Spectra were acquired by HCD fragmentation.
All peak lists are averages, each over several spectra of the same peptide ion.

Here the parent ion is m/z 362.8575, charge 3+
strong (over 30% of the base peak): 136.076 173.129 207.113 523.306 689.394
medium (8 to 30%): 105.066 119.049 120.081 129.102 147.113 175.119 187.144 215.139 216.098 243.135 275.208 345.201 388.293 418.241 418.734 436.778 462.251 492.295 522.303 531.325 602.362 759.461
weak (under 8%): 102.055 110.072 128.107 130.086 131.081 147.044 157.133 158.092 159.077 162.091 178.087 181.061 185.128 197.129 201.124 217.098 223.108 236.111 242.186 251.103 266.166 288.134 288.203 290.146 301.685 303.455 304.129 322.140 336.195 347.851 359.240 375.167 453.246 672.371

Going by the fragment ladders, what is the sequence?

The precursor ion at m/z 362.8575 carries charge 3+, so its neutral mass is 1085.551 Da.

Start at 19.018 (water plus a proton) and follow the y series from the C-terminus:
y1 175.119: +156.101 = R
y2 290.146: +115.027 = D
y3 418.241: +128.095 = K
y4 531.325: +113.084 = L/I
y5 602.362: +71.037 = A
y6 689.394: +87.032 = S
Gap from the last y ion to MH+: 397.16 = a gap, left open

That gives [gap 397.16]SALKDR; these steps do not settle the rest. Any L could be I.

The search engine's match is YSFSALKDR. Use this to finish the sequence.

397.16 Da is YSF, whose residues add up to 397.164.
The peptide's calculated mass is 1085.551 Da.

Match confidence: near certain, 99%
Fragment matches: 175.12 = y1, 290.15 = y2, 418.24 = y3, 531.33 = y4, 266.17 = y4^2, 602.36 = y5, 301.69 = y5^2, 689.39 = y6, 345.20 = y6^2, 418.73 = y7^2, 462.25 = y8^2, 251.10 = b2, 158.09 = y1-NH3, 672.37 = y6-NH3, 336.20 = y6-H2O^2, 453.25 = y8-H2O^2, 223.11 = a2, 131.08 = int SA-CO, 157.13 = int AL-CO, 159.08 = int SA, 185.13 = int AL, 242.19 = int LK, 304.13 = int SFS-H2O, 322.14 = int SFS, 120.08 = immonium F, 136.08 = immonium Y